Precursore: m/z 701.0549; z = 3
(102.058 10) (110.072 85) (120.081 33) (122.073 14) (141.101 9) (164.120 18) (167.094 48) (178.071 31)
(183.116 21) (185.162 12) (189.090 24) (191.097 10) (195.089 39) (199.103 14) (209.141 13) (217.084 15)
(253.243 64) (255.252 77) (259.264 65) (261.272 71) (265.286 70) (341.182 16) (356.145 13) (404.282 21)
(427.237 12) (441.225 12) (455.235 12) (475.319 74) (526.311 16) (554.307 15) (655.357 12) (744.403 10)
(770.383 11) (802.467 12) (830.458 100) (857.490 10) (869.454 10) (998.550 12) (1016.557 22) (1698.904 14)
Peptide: (tmtpro)-VAPEEVSEVIFGHVLTA
Certainty: 0.90
Precursor mass error: +0.1 ppm; Explained intensity: 36%; Bond coverage: 7 of 16; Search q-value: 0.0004; Protein match: Acetyl-CoA acetyltransferase, cytosolic (LOC100760000, G3HGP4); Residues: 47-63; Protein's organism: Cricetulus griseus; Measured neutral mass: 2100.143 Da; Termini: one end was not made by the enzyme; Residues the ladder does not order: P3-E5, V6-S7, E8-V9, F11-H13, V14-A17
Explained peaks: 110.072 = imm H, 120.081 = imm F, 356.145 = int PEE, 404.282 = b1, 441.225 = int FGHV, 475.319 = b2, 744.403 = y7, 802.467 = a5, 830.458 = b5, 857.490 = y8, 998.550 = b7-H2O, 1016.557 = b7, 1698.904 = b13

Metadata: The biological material was derived from Cricetulus griseus. Conditions of this sample: run type: fraction series; strain: CHO-K1 GS; material: cells; extract: tryptic peptides, high pH reversed-phase fraction; fraction: fraction 3. Digested with trypsin. Measured on timsTOF Pro.